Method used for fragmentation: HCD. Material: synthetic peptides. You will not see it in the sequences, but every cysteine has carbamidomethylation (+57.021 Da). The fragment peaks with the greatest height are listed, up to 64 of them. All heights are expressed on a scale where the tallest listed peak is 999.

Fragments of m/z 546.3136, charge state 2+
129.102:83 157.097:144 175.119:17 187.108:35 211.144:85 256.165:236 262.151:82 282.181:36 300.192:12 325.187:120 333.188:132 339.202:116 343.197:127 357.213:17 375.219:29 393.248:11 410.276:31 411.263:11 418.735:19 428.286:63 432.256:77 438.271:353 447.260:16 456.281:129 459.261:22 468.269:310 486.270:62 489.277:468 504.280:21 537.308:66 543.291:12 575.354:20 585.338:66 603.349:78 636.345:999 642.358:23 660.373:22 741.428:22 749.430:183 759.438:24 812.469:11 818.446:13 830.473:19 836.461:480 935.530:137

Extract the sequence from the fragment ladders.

The precursor appears at m/z 546.3136 with charge 2+; its neutral mass is 1090.613 Da.

Take water plus a proton (19.018) as the start and read the y series from the C-terminus:
y1 175.119: +156.101 = R
y2 262.151: +87.032 = S
y3 333.188: +71.037 = A
y4 432.256: +99.068 = V
y5 489.277: +57.021 = G
y6 636.345: +147.068 = F
y7 749.430: +113.085 = L/I
y8 836.461: +87.031 = S
y9 935.530: +99.069 = V
From the final y ion to the whole peptide (MH+): 156.09 = possibly R, or G + V

Stepping through the b ions from the N-terminus, beginning from a proton (1.007):
b(n) 157.097: +156.090 = possibly R, or G + V
b(n) 256.165: +99.068 = V
b(n) 343.197: +87.032 = S
b(n) 456.281: +113.084 = L/I
b(n) 603.349: +147.068 = F
b(n) 660.373: +57.024 = G
b(n) 759.438: +99.065 = V
b(n) 830.473: +71.035 = A
Going from the last b ion to the whole peptide (MH+ minus water): 243.14 = possibly D + K, or R + S

Result: (156.090 Da)VSLFGVASR, incomplete where a mass is shown. Each L may be isoleucine.

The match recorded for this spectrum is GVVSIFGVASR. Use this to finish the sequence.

Gap 156.090 -> GV (156.090)
Peptide mass: 1090.613 Da (calculated).

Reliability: 0.99
Ions assigned:
* 129.102 = a2
* 157.097 = b2
* 175.119 = y1
* 187.108 = VS internal
* 256.165 = b3
* 262.151 = y2
* 282.181 = VSI-H2O internal
* 300.192 = VSI internal
* 325.187 = b4-H2O
* 333.188 = y3
* 343.197 = b4
* 375.219 = y7 2+
* 418.735 = y8 2+
* 428.286 = a5
* 432.256 = y4
* 438.271 = b5-H2O
* 447.260 = VSIF internal
* 456.281 = b5
* 459.261 = y9-H2O 2+
* 468.269 = y9 2+
* 489.277 = y5
* 537.308 = precursor-H2O 2+
* 575.354 = a6
* 585.338 = b6-H2O
* 603.349 = b6
* 636.345 = y6
* 642.358 = b7-H2O
* 660.373 = b7
* 741.428 = b8-H2O
* 749.430 = y7
* 759.438 = b8
* 812.469 = b9-H2O
* 818.446 = y8-H2O
* 830.473 = b9
* 836.461 = y8
* 935.530 = y9